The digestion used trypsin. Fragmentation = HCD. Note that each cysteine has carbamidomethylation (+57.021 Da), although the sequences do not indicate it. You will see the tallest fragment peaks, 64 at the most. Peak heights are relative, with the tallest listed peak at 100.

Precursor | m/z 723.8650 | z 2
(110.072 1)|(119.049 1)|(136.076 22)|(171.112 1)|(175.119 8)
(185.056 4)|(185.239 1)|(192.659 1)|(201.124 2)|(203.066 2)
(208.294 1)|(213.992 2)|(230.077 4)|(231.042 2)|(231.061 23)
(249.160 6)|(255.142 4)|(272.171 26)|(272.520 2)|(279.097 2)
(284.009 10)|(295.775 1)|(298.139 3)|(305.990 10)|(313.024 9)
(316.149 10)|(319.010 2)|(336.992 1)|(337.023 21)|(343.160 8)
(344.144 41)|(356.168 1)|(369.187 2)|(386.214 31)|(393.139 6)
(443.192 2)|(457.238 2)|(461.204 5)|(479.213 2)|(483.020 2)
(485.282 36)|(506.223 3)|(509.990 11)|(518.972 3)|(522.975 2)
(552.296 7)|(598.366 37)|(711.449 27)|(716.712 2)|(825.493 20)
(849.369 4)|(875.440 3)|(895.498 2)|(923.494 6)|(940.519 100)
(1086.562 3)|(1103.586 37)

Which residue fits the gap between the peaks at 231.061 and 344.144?
Subtraction gives 113.083, which matches the residue mass of leucine or isoleucine (L/I) (113.084).

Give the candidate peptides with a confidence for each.
DDLYN(deam)NLIVNPR, secure, 98%

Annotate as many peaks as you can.
136.076: imm(Y); 175.119: y(1); 203.066: a(2); 230.077: internal N(deam)N; 231.061: b(2); 255.142: y(2)-17; 272.171: y(2); 279.097: internal YN(deam); 316.149: a(3); 343.160: internal N(deam)NL; 344.144: b(3); 369.187: y(3)-17; 386.214: y(3); 393.139: internal YN(deam)N; 485.282: y(4); 506.223: internal LYN(deam)N; 552.296: y(9)^2+; 598.366: y(5); 711.449: y(6); 825.493: y(7); 849.369: b(7); 923.494: y(8)-17; 940.519: y(8); 1086.562: y(9)-17; 1103.586: y(9)

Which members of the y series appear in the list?
y1, y2, y3, y4, y5, y6, y7, y8 and y9.

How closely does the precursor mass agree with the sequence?
Calculation gives m/z 723.8648, hence an error of +0.3 ppm.

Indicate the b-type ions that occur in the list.
b2, b3 and b7.

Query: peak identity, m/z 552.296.
m/z 552.296 is identified as y(9)^2+, representing the last 9 residues (YNNLIVNPR), charge 2+.